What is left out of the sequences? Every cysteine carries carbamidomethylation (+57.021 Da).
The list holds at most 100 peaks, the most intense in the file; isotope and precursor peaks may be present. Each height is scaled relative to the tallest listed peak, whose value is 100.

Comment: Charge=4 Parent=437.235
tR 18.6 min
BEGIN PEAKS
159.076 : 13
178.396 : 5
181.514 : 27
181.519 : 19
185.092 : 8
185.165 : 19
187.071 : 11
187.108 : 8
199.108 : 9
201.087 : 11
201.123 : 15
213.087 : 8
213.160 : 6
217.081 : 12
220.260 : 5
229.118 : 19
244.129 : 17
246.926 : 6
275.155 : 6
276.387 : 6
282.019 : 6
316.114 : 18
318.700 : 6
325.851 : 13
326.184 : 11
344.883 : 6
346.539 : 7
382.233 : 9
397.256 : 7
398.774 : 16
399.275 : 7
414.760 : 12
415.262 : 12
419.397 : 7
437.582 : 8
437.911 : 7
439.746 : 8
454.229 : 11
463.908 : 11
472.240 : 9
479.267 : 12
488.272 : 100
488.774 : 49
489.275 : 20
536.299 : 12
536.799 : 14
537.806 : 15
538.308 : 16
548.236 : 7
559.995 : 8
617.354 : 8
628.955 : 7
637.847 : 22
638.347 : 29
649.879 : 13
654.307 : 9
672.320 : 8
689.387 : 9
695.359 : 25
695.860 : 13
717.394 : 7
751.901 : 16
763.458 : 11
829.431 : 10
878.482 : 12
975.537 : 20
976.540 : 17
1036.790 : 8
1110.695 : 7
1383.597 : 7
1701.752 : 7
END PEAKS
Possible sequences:
1. SGVLDAEVPDKTHHLK | 99%
Elemental formula: C76H124N22O25
Matched intensity: 67%
Bonds covered: 8 of 15
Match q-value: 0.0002
Observed mass: 1744.911 Da
Stretches of unproven order: S1-V3, A6-E7, K11-H13, H14-K16
Fragment matches: 159.076 [internal DA-CO], 185.092 [internal PD-CO], 185.165 [internal VL-CO], 187.071 [internal DA], 201.087 [internal AE], 201.123 [internal LD-CO], 213.087 [internal PD], 213.160 [internal VL], 229.118 [internal LD], 244.129 [b3], 316.114 [internal DAE], 325.851 [y8+++], 326.184 [y8+++ 13C], 382.233 [y6++], 397.256 [y3], 439.746 [y7++], 454.229 [b5-H2O], 463.908 [y12+++], 472.240 [b5], 479.267 [y8-H2O++], 488.272 [y8++], 488.774 [y8++ 13C], 489.275 [y8++ 13C2], 537.806 [y9++], 538.308 [y9++ 13C], 617.354 [y5-H2O], 637.847 [y11++], 638.347 [y11++ 13C], 654.307 [b7-H2O], 672.320 [b7], 695.359 [y12++], 695.860 [y12++ 13C], 751.901 [y13++], 763.458 [y6], 878.482 [y7], 975.537 [y8], 976.540 [y8 13C]

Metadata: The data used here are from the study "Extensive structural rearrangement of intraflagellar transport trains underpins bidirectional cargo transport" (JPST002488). The sample under study is from Chlamydomonas reinhardtii. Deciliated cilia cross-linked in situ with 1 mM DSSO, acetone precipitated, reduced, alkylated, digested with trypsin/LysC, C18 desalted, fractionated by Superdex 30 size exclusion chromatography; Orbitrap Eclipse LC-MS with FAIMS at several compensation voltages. Recorded for this sample: strain: CC-4422 (dhc1b-3, mt+); genotype: dhc1b-3 temperature-sensitive dynein-2 heavy chain mutant; material: cilia; treatment: 34 °C for 10 hours, in situ DSSO cross-linking; medium: Tris-acetate-phosphate (TAP); extract: DSSO cross-linked peptides, size exclusion chromatography fraction; fraction: SEC C4. Proteins were digested with trypsin. Instrument of acquisition: Orbitrap Eclipse.